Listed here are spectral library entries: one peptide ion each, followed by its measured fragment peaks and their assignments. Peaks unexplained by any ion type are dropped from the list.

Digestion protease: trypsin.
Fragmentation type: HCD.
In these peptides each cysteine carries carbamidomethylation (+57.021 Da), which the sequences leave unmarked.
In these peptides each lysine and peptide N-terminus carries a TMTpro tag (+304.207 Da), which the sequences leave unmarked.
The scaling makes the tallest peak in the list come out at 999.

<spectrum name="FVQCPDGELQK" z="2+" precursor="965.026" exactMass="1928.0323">
<moz>213.088 305.215 399.152 424.288 451.320 452.283 512.237 523.357 551.352 561.370 562.351 579.379 640.295 651.418 679.411 692.463 811.447 821.506 839.441 878.527 956.016 993.555 1051.522 1072.597 1090.607 1108.540 1209.590 1237.583 1250.636 1350.674 1360.691 1361.663 1378.693 1461.696 1477.768 1478.732</moz>
<ab>43 425 77 337 733 999 48 155 662 36 104 310 48 92 578 286 252 37 435 574 48 62 374 48 611 41 56 193 186 106 35 52 93 81 106 110</ab>
<ion>"int. PD" "intact tag" "int. PDGE" "a1" "y1" "b1" "int. PDGEL" "a2" "b2" "y2-H2O" "y2-NH3" "y2" "int. PDGELQ" "a3" "b3" "y3" "a4" "y4" "b4" "y5" "precursor-H2O^2" "y6" "b6" "y7-H2O" "y7" "b7" "a8" "b8" "y8" "b9" "y9-H2O" "y9-NH3" "y9" "b10-NH3" "y10" "b10"</ion>
</spectrum>
Assignment confidence: 0.99

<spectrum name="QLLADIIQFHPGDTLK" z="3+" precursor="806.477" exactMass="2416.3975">
<moz>101.071 110.072 120.081 235.119 242.150 257.140 270.108 285.134 300.156 305.215 371.156 405.278 413.194 413.239 433.273 451.320 467.780 484.240 518.363 527.304 536.309 546.357 564.404 659.441 665.452 730.478 780.484 837.500 845.505 876.984 930.596 934.553 958.590 1053.596 1071.682 1171.738 1199.733 1218.682 1328.741 1329.724 1346.805</moz>
<ab>87 954 117 77 82 91 79 75 51 100 40 43 41 55 266 403 109 26 37 73 59 302 135 231 242 164 68 184 925 26 40 999 506 50 264 26 223 44 26 32 91</ab>
<ion>"imm(Q)" "imm(H)" "imm(F)" "int. HP" "int. IQ" "int. FH-CO" "int. PGD" "int. FH" "int. LAD" "intact tag" "int. PGDT" "a1" "int. QFH" "int. LLAD" "b1" "y1" "y6^2" "int. PGDTL" "a2" "y7-H2O^2" "y7^2" "b2" "y2" "b3" "y3" "b4" "y4" "y5" "b5" "b13^2" "a6" "y6" "b6" "y7-H2O" "b7" "a8" "b8" "y8" "y9-H2O" "y9-NH3" "b9"</ion>
</spectrum>
Assignment confidence: 0.99

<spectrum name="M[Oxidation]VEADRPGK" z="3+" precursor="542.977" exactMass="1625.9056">
<moz>112.087 303.201 305.215 381.251 433.310 451.320 452.251 465.771 474.284 487.321 508.342 521.644 551.319 588.337 605.397 616.364 680.362 687.401 802.427</moz>
<ab>55 105 138 268 336 89 72 55 140 68 139 999 46 91 405 134 55 47 157</ab>
<ion>"imm(R-NH3)" "y3^2" "intact tag" "y4^2" "y1-H2O" "y1" "b1" "y6-NH3^2" "y6^2" "b2-CH4SO" "y2" "precursor-CH4SO^3" "b2" "y8^2" "y3" "b3-CH4SO" "b3" "b4-CH4SO" "b5-CH4SO"</ion>
</spectrum>
Assignment confidence: 0.99

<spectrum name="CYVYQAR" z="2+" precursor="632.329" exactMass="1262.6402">
<moz>101.071 112.087 136.076 158.093 175.119 229.129 246.156 305.214 357.188 374.214 437.251 465.246 520.251 537.274 600.313 628.308 636.349 699.385 727.377 799.412 890.439 1018.498</moz>
<ab>151 149 480 274 999 94 105 190 81 92 70 267 77 121 68 399 82 106 516 173 207 73</ab>
<ion>"imm(Q)" "imm(R-NH3)" "imm(Y)" "y1-NH3" "y1" "y2-NH3" "y2" "intact tag" "y3-NH3" "y3" "a1" "b1" "y4-NH3" "y4" "a2" "b2" "y5" "a3" "b3" "y6" "b4" "b5"</ion>
</spectrum>
Assignment confidence: 0.99